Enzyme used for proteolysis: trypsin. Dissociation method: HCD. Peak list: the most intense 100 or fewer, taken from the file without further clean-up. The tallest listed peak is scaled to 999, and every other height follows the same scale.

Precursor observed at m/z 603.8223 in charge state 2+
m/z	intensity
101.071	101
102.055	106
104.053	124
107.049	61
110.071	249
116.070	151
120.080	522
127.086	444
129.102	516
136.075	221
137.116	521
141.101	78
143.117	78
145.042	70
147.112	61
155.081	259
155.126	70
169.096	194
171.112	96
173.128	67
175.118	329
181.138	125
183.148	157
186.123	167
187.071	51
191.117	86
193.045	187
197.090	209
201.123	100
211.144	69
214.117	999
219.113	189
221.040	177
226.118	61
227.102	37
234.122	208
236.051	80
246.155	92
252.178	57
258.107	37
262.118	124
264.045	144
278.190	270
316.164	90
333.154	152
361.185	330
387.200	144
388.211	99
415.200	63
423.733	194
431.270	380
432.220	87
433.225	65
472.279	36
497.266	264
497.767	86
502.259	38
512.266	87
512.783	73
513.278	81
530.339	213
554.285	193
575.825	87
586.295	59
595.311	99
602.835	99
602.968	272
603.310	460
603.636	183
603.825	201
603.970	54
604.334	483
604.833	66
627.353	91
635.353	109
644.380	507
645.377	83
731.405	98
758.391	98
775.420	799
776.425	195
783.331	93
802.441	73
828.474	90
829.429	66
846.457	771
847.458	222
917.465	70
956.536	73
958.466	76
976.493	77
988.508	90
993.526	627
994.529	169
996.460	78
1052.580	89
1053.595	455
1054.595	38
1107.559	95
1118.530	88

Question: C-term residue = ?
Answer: Arginine [R].

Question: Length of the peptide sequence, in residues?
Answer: Residues: 11.

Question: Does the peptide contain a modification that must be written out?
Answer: No, none.

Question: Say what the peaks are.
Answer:
104.053 → imm. M
120.080 → imm. F
175.118 → y1
186.123 → a2
191.117 → internal FA-CO
197.090 → b2-NH3
214.117 → b2
219.113 → internal FA
234.122 → internal NF-CO
246.155 → y2
262.118 → internal NF
333.154 → internal NFA
361.185 → b3
388.211 → y7++
423.733 → y8++
431.270 → y4
432.220 → b4
497.266 → y9++
497.767 → y9++ M+1
530.339 → y5
554.285 → y10++
595.311 → precursor-NH3++
603.825 → precursor++
627.353 → y6-NH3
644.380 → y6
645.377 → y6 M+1
758.391 → y7-NH3
775.420 → y7
776.425 → y7 M+1
829.429 → y8-NH3
846.457 → y8
847.458 → y8 M+1
976.493 → y9-NH3
993.526 → y9
994.529 → y9 M+1
1107.559 → y10

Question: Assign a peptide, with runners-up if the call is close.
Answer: VNFAMNVGKAR
Estimated probability: 99%
Lower-ranked matches: none in contention

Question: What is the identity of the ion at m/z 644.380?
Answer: That peak, m/z 644.380, is y6: the last 6 residues (NVGKAR), charge 1+.

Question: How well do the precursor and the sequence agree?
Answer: The theoretical m/z is 603.8242, which gives an error of -3.2 ppm.

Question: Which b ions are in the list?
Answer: b2, b3 and b4.